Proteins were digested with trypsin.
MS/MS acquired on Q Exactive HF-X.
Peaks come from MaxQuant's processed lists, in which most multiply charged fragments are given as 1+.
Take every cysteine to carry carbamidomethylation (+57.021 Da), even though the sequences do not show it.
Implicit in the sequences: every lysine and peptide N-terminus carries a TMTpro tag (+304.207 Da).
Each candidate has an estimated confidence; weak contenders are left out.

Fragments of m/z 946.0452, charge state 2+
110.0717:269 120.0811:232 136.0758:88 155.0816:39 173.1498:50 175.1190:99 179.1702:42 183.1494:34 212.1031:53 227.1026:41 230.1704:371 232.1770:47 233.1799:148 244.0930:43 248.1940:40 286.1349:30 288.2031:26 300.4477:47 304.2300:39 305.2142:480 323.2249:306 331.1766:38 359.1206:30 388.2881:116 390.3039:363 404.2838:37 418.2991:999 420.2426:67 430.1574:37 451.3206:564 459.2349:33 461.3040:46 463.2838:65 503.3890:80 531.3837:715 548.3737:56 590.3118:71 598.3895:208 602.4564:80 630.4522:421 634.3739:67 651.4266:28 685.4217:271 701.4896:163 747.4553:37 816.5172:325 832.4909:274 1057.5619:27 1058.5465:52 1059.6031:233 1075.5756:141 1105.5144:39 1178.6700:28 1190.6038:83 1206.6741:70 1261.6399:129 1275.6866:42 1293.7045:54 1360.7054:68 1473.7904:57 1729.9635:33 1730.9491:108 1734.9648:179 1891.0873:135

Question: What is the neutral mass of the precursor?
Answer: It comes to 1890.076 Da, via (m/z − 1.00728) × 2.

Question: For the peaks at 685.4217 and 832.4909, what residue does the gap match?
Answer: A residue mass of 147.0684, that of phenylalanine (F), matches the observed gap of 147.0692.

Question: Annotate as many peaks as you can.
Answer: 418.30 [b1] | 531.38 [b2] | 451.32 [y1] | 305.21 [intact tag] | 630.45 [b3] | 390.30 [a1] | 816.52 [b5] | 832.49 [y4] | 685.42 [y3] | 1059.60 [b7] | 120.08 [imm(F)] | 598.39 [y2] | 701.49 [b4] | 1075.58 [y6] | 1891.09 [prec] | 1261.64 [y8] | 1190.60 [y7] | 503.39 [a2] | 602.46 [a3] | 1206.67 [b8] | 1360.71 [y9] | 1473.79 [y10] | 1293.70 [b9] | 1058.55 [y6-17] | 244.09 [int(DQ)] | 1275.69 [b9-18] | 430.16 [int(ADQD)] | 359.12 [int(DQD)] | 1178.67 [a8] | 1057.56 [y6-18]

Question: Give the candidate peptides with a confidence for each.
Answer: LLVADQDFSFK
Match probability: 99%

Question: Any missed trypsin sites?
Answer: None were missed.

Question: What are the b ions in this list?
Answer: b1, b2, b3, b4, b5, b7, b8 and b9.

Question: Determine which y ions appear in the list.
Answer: y1, y2, y3, y4, y6, y7, y8, y9 and y10.